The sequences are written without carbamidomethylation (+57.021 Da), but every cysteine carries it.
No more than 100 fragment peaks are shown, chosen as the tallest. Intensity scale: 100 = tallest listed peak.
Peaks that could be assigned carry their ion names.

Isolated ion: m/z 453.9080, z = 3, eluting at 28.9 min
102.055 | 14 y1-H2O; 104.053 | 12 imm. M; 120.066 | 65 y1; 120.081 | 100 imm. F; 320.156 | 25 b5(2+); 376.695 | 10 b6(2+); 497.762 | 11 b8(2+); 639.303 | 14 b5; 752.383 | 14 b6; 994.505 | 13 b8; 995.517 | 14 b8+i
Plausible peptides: {"RDHMVLLEFVT": "85%", "something else": "15%"}
Molecular formula: C61H98N16O17S
Mass error: +0.4 ppm
Bonds covered: 4 of 10
Protein match: Green fluorescent protein (GFP, P42212)
Protein's organism: Aequorea victoria

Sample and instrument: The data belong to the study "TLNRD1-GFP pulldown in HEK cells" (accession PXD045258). Organism: Homo sapiens. The sample: strain: HEK293T; material: cell lysate; genotype: transient expression of GFP; treatment: GFP bait (control); medium: DMEM with 10% fetal bovine serum; extract: GFP-Trap pulldown. Protein digestion was performed with trypsin. Run on Orbitrap Fusion Lumos, fragmented with HCD.